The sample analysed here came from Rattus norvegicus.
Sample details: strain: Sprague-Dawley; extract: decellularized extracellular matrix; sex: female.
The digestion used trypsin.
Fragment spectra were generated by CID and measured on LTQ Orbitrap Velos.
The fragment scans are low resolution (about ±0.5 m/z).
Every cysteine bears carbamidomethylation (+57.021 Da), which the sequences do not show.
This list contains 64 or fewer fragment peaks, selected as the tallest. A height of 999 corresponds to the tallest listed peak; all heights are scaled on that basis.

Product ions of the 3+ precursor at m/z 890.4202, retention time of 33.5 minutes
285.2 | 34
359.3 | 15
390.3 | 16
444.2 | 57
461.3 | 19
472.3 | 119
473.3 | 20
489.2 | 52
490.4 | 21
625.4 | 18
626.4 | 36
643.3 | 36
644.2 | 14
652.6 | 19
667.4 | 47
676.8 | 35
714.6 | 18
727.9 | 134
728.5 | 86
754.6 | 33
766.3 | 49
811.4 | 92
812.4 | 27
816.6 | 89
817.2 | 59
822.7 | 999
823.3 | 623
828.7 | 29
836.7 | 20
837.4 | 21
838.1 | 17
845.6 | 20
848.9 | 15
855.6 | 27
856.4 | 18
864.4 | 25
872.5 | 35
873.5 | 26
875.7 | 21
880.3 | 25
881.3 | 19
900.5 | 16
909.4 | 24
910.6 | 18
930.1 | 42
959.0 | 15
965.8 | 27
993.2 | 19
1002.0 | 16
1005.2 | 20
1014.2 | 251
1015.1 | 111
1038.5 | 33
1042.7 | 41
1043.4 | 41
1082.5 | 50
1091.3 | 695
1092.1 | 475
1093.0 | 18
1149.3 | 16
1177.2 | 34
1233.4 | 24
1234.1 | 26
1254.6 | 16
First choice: GFP[+15.9949]GNPGPP[+15.9949]GSP[+15.9949]GAAGHQGAVGSP[+15.9949]GPAGPR
ID confidence: 0.20
Could also be: GFP[+15.9949]GNPGP[+15.9949]P[+15.9949]GSPGAAGHQGAVGSP[+15.9949]GPAGPR, probability 0.10
The doubt is over which residue is modified.
Assigned peaks for the leading candidate: 667.4 (y7); 811.4 (y9); 1038.5 (y12); 965.8 (y22 2+); 1014.2 (y23 2+); 1042.7 (y24 2+); 1091.3 (y25 2+); 727.9 (y25 3+); 1233.4 (y28 2+); 822.7 (y28 3+); 489.2 (b5); 643.3 (b7); 816.6 (b18 2+); 930.1 (b21 2+); 490.4 (b5 isotope); 644.2 (b7 isotope); 812.4 (y9 isotope)